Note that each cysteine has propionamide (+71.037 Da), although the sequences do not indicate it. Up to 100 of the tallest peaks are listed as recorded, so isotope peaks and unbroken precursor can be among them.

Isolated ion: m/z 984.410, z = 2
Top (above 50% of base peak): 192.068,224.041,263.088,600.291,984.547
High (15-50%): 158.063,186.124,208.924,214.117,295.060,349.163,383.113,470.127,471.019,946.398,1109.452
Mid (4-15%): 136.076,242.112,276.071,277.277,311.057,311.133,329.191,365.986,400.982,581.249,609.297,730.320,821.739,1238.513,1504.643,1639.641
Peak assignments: imm Y (136.076), a3 (214.117), b3 (242.112), b4-H2O (311.133), y3 (329.191), y5 (600.291), b7 (730.320), y9 (946.398), y10 (1109.452), y11 (1238.513), b15 (1639.641)
Top hit: SPGSSWQEYGSSDPCGPR
Reliability: 0.90
Modified residues: only the fixed ones
Elemental formula: C82H118N24O31S
Bonds covered: 6 of 17

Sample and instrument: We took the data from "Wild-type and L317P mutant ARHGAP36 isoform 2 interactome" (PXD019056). Organism of origin: Mus musculus. Recorded for this sample: strain: NIH-3T3; material: fibroblast cells; treatment: retroviral transduction of ARHGAP36-LAP; time: 24 hours after transduction; medium: DMEM with 10% calf serum; extract: LAP tandem affinity purification (anti-GFP and S-protein beads), on-bead digest. The proteins were cleaved with trypsin.